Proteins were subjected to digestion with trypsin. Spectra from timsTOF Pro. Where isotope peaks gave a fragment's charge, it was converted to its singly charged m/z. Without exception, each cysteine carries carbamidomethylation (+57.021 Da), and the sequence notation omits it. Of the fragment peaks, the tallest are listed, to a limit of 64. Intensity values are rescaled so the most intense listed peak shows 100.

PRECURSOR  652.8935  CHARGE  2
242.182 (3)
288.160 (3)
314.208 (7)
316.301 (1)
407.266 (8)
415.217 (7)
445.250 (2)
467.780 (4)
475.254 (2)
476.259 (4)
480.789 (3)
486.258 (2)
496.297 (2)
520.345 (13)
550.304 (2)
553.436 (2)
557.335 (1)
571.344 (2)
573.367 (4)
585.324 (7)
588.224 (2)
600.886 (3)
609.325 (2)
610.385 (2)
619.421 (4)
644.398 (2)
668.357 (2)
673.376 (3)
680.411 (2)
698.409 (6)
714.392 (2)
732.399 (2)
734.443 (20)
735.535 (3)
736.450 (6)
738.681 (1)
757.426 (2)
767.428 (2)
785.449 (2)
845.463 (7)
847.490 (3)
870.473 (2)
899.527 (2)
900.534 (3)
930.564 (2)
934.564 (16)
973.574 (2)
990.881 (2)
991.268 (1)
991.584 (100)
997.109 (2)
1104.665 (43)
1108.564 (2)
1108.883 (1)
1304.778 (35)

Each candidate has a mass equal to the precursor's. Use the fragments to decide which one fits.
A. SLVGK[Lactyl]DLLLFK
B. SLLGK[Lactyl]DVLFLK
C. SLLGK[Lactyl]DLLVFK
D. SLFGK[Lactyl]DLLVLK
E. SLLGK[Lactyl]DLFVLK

Candidate B, SLLGK[Lactyl]DVLFLK. Counting the matched b and y ions gives 5 for A, 12 for B, 9 for C, 1 for D and 9 for E.

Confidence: probable, 90%
Identified fragments:
  991.584 y8
  1104.665 y9
  1304.778 precursor
  734.443 y6
  934.564 y7
  520.345 y4
  407.266 y3
  314.208 b3
  415.217 int(K[Lactyl]DV)
  619.421 y5
  467.780 y7++
  496.297 y8++
  475.254 int(DVLF)
  486.258 int(LGK[Lactyl]D)
  767.428 b7-H2O
  571.344 b5
  668.357 b6-H2O
  785.449 b7
  973.574 y8-H2O